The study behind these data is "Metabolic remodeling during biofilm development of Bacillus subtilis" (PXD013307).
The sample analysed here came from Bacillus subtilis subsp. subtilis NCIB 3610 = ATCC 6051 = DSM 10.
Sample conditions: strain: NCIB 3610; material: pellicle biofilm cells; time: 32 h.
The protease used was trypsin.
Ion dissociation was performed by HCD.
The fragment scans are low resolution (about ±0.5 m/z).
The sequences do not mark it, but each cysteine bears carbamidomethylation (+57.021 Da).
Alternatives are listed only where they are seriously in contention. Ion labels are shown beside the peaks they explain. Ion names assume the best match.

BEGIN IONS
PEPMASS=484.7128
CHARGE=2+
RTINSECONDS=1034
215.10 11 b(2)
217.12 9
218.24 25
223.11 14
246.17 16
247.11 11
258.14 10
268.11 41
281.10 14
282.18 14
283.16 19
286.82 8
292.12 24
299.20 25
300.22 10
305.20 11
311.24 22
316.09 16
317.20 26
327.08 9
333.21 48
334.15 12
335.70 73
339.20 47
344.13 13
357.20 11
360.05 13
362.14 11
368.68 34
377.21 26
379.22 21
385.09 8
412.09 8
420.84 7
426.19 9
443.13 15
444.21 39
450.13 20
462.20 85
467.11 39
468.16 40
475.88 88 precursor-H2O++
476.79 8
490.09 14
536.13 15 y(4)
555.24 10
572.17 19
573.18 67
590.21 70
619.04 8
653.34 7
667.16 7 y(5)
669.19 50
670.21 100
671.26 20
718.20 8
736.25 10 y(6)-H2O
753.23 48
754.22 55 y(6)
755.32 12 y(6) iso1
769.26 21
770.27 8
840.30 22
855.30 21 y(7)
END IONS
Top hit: LTSMCNDK
ID confidence: 90%
Mods: only the fixed ones; Molecular formula: C37H65N11O15S2; Monoisotopic mass: 967.4103 Da; Mass error: +0.8 ppm; Share of listed intensity explained: 14%; Bonds covered: 4 of 7; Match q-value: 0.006; Protein match: GTP cyclohydrolase 1 type 2 homolog (yqfO, P54472); Protein positions: 347-354; Measured neutral mass: 967.411 Da; Order not shown by the fragments: C5-K8